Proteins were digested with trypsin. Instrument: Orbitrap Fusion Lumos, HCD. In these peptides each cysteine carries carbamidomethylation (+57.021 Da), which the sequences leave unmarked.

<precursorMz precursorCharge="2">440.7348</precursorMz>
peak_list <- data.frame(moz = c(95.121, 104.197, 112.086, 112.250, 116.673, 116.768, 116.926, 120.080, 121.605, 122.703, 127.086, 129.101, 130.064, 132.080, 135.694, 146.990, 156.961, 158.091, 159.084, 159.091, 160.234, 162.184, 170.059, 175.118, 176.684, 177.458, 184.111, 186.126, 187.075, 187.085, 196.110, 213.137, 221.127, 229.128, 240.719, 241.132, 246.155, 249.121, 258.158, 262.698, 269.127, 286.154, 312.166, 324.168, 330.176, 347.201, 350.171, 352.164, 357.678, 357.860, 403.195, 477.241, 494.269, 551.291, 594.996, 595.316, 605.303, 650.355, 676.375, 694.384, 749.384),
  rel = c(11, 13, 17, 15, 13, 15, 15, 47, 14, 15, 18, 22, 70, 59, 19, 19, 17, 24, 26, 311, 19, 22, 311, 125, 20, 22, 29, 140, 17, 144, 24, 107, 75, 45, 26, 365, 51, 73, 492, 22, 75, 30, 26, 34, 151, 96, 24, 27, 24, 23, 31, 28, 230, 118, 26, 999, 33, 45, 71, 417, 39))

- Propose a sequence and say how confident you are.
  WVTFTAR
ID confidence: very strong, 99%

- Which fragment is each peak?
  595.316 (y5+); 258.158 (a2+); 694.384 (y6+); 159.091 (imm W); 494.269 (y4+); 330.176 (y3-NH3+); 175.118 (y1+); 347.201 (y3+); 221.127 (internal-TF-CO); 249.121 (internal-TF); 676.375 (y6-H2O+); 246.155 (y2+); 120.080 (imm F); 229.128 (y2-NH3+); 286.154 (b2+); 477.241 (y4-NH3+); 350.171 (internal-TFT); 158.091 (y1-NH3+); 112.086 (imm R-NH3)

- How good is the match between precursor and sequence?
  Theory gives m/z 440.7374; the error is then -5.9 ppm.

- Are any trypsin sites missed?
  No, none.